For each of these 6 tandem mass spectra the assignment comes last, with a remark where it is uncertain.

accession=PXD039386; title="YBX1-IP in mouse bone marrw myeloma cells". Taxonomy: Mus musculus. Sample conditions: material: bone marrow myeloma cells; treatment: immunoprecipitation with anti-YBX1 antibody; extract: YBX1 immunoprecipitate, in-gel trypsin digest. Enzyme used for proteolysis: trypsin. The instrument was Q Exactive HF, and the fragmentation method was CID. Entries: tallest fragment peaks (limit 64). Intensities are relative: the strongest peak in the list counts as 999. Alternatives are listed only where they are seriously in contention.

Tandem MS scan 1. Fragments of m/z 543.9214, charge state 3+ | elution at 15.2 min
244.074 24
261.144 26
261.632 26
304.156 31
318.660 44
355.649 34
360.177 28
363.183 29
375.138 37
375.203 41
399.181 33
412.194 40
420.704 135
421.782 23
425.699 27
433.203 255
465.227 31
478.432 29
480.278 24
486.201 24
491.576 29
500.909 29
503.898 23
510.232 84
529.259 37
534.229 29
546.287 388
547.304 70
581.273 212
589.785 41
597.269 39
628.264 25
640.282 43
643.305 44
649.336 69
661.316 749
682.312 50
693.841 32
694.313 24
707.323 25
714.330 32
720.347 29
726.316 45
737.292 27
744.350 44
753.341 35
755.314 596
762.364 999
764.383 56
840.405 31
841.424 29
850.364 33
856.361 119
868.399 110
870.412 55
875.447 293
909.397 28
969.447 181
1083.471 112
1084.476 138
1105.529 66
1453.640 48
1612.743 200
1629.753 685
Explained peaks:
433.20 → y3
546.29 → y4
661.32 → y5
762.36 → y6
875.45 → y7
755.31 → b6
868.40 → b7
969.45 → b8
1084.48 → b9
529.26 → y4-17
643.31 → y5-18
744.35 → y6-18
425.70 → b7-18^2
534.23 → b9-17^2
840.41 → a7
1629.75 → parent
Best candidate: NK(fo)HEAM(ox)ITDLEER (confidence 20%); or (fo)-NKHEAM(ox)ITDLEER (confidence 5%); or something else (confidence 75%)
Positional isomers that this scan does not fully resolve.

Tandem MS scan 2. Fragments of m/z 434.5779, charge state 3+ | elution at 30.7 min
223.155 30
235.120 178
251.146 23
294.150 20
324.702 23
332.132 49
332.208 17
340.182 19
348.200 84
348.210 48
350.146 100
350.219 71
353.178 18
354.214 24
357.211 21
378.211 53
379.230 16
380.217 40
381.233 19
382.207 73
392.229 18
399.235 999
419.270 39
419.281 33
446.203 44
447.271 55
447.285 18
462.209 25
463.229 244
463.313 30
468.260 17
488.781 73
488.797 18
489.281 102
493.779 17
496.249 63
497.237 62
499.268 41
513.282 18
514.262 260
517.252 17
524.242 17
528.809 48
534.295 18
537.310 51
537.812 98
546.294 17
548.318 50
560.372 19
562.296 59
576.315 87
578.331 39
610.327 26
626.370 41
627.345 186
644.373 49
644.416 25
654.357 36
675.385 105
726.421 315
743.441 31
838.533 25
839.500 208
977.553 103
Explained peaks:
399.24 → y3
514.26 → y4
627.35 → y5
726.42 → y6
839.50 → y7
488.78 → y8^2
537.31 → y9^2
463.23 → b4
576.32 → b5
675.39 → b6
382.21 → y3-17
496.25 → y4-18
497.24 → y4-17
610.33 → y5-17
548.32 → a5
235.12 → int(PH)
350.15 → int(DPH)
350.22 → int(HLV)
447.27 → int(PHLV)
Best candidate: LDPHLVLDQ(-nh3)LR (confidence 70%); or something else (confidence 30%)

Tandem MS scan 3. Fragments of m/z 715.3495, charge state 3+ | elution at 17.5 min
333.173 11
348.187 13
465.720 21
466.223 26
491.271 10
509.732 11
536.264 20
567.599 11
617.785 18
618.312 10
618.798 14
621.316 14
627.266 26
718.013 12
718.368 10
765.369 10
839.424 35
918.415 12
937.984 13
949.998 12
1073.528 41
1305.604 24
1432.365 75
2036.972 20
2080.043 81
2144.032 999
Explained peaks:
839.42 → y7
1073.53 → y9
627.27 → b4
536.26 → b8^2
617.79 → b9^2
1305.60 → b10
333.17 → b2-18
2144.03 → parent
Best candidate: (cam)-RHEM(ox)PPHIYAITDTAYR (confidence 15%); or RH(cam)EM(ox)PPHIYAITDTAYR (confidence 15%); or RHE(cam)M(ox)PPHIYAITDTAYR (confidence 5%); or something else (confidence 65%)
Positional isomers that this scan does not fully resolve.

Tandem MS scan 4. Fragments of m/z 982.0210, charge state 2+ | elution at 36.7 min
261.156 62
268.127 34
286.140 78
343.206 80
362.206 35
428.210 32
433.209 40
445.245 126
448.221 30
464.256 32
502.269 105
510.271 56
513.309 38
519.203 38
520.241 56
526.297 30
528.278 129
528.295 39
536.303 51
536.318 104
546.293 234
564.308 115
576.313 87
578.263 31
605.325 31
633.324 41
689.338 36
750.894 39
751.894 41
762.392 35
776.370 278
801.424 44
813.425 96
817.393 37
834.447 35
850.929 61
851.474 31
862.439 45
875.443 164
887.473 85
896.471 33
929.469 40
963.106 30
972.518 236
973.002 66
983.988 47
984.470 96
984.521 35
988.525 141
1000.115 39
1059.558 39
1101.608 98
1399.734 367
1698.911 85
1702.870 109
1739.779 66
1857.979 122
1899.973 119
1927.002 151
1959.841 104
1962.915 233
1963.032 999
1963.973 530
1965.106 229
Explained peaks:
343.21 → y3
689.34 → y5
776.37 → y6
875.44 → y7
988.53 → y8
1101.61 → y9
1399.73 → y12
750.89 → y13^2
801.42 → y14^2
1702.87 → y15
261.16 → b2
362.21 → b3
564.31 → b5
862.44 → b8
445.25 → b4-18
546.29 → b5-18
973.00 → parent-18^2
1963.03 → parent
Best candidate: FLTTTPNSLLVSW(diox)QAPR (confidence 85%); or something else (confidence 15%)

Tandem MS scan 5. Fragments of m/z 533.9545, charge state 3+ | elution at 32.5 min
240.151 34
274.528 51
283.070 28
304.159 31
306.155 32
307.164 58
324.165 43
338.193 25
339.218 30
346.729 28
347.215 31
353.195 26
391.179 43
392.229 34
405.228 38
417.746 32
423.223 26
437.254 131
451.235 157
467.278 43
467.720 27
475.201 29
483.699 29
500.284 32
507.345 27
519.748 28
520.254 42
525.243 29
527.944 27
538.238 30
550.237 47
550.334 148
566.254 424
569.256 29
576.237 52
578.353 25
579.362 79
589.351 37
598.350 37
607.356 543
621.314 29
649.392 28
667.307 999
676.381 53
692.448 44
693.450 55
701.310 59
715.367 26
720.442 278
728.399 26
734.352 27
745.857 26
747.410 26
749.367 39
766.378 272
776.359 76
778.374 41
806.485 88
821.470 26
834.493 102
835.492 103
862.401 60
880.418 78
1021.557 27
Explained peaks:
304.16 → y2
451.24 → y3
566.25 → y4
667.31 → y5
766.38 → y6
880.42 → y7
324.17 → b3
437.25 → b4
550.33 → b5
607.36 → b6
720.44 → b7
834.49 → b8
417.75 → b8^2
467.28 → b9^2
862.40 → y7-18
306.16 → b3-18
589.35 → b6-18
579.36 → a6
692.45 → a7
806.49 → a8
527.94 → parent-18^3
835.49 → b8 isotope
Best candidate: VSHLLGINVTDFT(fo)R (confidence 85%); or something else (confidence 15%)

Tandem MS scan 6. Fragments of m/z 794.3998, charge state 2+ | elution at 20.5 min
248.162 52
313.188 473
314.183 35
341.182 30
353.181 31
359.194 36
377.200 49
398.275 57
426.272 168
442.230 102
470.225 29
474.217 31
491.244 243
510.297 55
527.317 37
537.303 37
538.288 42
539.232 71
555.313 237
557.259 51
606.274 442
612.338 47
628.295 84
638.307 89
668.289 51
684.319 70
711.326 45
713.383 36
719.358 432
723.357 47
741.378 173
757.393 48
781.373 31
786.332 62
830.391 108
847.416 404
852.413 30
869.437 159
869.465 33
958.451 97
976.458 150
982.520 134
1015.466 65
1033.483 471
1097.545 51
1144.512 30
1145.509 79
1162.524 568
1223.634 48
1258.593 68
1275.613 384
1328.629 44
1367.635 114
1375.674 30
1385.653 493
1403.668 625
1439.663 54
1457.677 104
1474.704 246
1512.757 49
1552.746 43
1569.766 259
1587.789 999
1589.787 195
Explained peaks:
248.16 → y2
377.20 → y3
491.24 → y4
606.27 → y5
719.36 → y6
847.42 → y7
1033.48 → y8
1162.52 → y9
1275.61 → y10
638.31 → y10^2
1403.67 → y11
1474.70 → y12
313.19 → b3
426.27 → b4
555.31 → b5
741.38 → b6
869.44 → b7
982.52 → b8
1097.55 → b9
359.19 → y3-18
474.22 → y4-17
830.39 → y7-17
1015.47 → y8-18
1144.51 → y9-18
1385.65 → y11-18
1457.68 → y12-17
537.30 → b5-18
538.29 → b5-17
852.41 → b7-17
398.28 → a4
527.32 → a5
713.38 → a6
1587.79 → parent
442.23 → int(AQLE)
557.26 → int(QLEE(cam))
Best candidate: IAQLEE(cam)QLDNETK (confidence 75%); or something else (confidence 25%)